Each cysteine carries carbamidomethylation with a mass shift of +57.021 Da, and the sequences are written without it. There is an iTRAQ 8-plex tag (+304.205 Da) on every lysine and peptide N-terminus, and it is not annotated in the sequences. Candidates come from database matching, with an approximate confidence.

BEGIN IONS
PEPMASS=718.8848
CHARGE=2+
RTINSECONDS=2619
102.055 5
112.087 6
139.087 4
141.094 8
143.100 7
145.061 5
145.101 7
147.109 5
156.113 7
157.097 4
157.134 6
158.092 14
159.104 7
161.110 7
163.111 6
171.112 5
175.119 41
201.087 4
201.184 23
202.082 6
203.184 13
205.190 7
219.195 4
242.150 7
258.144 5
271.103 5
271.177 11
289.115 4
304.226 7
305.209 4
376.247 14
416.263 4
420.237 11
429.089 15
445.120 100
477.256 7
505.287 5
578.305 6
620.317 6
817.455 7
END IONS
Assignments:
102.055,immonium E
112.087,immonium R-NH3
158.092,y1-NH3
175.119,y1
202.082,SGG internal
242.150,LGA internal
258.144,GSL internal
271.177,y2-NH3
289.115,SGGS internal
305.209,intact tag
376.247,b1
416.263,y4
505.287,b2
620.317,b3
817.455,y9
Sequence: AEDSGGSLGALR
Match confidence: 0.90
PTMs: only the fixed ones
Calculated mass: 1435.7574 Da
Precursor mass error: -1.6 ppm
Matched intensity: 33%
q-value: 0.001
From protein: RAS protein activator like 1 (Rasal1, D3ZHY9)
Location: 239-250
Precursor neutral mass: 1435.755 Da

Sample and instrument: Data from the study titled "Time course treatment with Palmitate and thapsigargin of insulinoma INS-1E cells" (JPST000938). The analysed material came from Rattus rattus. Conditions of this sample: material: INS-1E insulinoma cells; strain: INS-1E. Peptides were produced with trypsin as the protease. Spectra were recorded on LTQ Orbitrap Velos using HCD fragmentation.